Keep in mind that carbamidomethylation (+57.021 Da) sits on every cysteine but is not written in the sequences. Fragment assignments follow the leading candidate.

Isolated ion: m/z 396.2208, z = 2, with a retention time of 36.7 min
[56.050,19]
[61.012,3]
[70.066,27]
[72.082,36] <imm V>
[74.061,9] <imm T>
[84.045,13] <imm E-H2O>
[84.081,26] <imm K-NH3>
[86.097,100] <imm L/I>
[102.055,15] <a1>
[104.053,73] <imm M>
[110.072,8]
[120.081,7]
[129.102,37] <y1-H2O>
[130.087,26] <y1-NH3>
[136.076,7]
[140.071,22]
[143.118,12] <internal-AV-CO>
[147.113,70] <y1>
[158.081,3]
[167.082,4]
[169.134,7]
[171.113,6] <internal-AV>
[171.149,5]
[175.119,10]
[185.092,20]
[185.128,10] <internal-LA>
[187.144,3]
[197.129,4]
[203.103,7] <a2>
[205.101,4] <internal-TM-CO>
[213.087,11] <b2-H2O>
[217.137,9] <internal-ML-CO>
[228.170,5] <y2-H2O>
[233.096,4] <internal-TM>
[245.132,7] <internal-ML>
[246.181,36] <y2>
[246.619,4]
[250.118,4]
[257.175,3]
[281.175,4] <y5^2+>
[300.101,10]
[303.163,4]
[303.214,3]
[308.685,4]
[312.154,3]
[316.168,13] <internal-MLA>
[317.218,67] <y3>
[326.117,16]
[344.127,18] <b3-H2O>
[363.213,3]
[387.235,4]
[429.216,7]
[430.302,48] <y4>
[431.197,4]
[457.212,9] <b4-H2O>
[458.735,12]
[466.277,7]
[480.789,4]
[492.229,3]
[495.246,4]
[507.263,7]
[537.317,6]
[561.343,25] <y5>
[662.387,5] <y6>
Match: ETMLAVK, 99%
Modifications: none
Formula: C34H62N8O11S
Calculated monoisotopic mass: 790.4259 Da
Precursor mass error: +1.5 ppm
Matched intensity: 73%
Cleavages seen: 6 of 6
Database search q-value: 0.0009
Precursor neutral mass: 790.427 Da
Order not shown by the fragments: none

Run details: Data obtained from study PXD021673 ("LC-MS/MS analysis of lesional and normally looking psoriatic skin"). Source organism: Homo sapiens. The sample: material: healthy skin; clinical group: healthy volunteer. The peptides come from proteins digested with trypsin. MS/MS on Q Exactive, fragmentation by HCD.